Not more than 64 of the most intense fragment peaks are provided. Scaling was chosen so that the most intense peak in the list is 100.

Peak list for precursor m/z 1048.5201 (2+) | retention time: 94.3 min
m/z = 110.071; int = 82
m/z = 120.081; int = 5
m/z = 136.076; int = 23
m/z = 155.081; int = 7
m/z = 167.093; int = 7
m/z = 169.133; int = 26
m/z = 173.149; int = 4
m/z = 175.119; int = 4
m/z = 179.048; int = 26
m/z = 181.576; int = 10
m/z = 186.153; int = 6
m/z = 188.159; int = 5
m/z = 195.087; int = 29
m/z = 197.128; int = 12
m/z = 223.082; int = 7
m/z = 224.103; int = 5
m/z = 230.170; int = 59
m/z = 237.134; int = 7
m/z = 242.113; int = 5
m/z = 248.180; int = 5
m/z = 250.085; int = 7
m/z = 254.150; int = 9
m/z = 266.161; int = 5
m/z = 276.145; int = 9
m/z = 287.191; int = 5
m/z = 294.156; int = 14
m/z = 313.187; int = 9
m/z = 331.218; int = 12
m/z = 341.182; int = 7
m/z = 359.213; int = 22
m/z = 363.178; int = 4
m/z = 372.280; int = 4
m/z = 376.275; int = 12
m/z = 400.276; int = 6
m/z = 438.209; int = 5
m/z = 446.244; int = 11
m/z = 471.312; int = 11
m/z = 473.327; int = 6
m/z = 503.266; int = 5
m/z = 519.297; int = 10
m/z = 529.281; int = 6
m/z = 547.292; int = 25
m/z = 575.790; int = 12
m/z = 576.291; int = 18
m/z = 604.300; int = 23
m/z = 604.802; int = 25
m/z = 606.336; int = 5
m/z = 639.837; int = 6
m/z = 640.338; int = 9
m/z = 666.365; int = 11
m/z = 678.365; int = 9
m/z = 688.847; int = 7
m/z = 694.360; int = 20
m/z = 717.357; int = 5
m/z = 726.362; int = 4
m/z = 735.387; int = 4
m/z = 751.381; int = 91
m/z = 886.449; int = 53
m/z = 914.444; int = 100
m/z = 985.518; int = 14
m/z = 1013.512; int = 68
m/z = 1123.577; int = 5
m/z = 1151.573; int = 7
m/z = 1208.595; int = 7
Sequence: [TMT6plex]-ESTFGYVHGVSGPVVTAC[Carbamidomethyl], probability 99%
Modified residues: a TMT 6/10/11-plex tag on the N-terminus and carbamidomethylation on C18; Chemical formula: C90[13C]4H143N22[15N]O29S; Calculated mass: 2095.0247 Da; Explained intensity: 79%; Bond coverage: 10 of 17; Protein match: V-type proton ATPase catalytic subunit A (Atp6v1a, P50516); Taxon: Mus musculus; Precursor neutral mass: 2095.026 Da; Stretches of unproven order: H8-G9, V10-T16
Ion assignments: 110.071 imm H, 120.081 imm F, 136.076 imm Y, 155.081 internal GP, 167.093 internal HG-CO, 169.133 internal PV-CO, 179.048 y1, 195.087 internal HG, 197.128 internal PV, 224.103 internal SGP-H2O, 230.170 tag ion, 237.134 internal VH, 242.113 internal SGP, 250.085 y2, 254.150 internal GPV, 294.156 internal VHG, 331.218 a1, 341.182 internal VSGP, 359.213 b1, 446.244 b2, 519.297 a3, 529.281 b3-H2O, 547.292 b3, 604.300 b9 2+, 604.802 b9 2+ iso1, 666.365 a4, 694.360 b4, 751.381 b5, 886.449 a6, 914.444 b6, 985.518 a7, 1013.512 b7

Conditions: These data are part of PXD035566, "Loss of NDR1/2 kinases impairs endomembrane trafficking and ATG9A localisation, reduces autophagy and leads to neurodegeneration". Sample origin: Mus musculus. Recorded for this sample: strain: C57BL/6J background; material: hippocampus; time: postnatal day 20; extract: total proteome (phospho-enrichment flow-through), high-pH reversed-phase fraction; tmt mix: 5 control and 5 Ndr1/2 double knockout hippocampi; fraction: high-pH fraction 4. The proteins underwent trypsin digestion. Setup: Orbitrap Eclipse, HCD.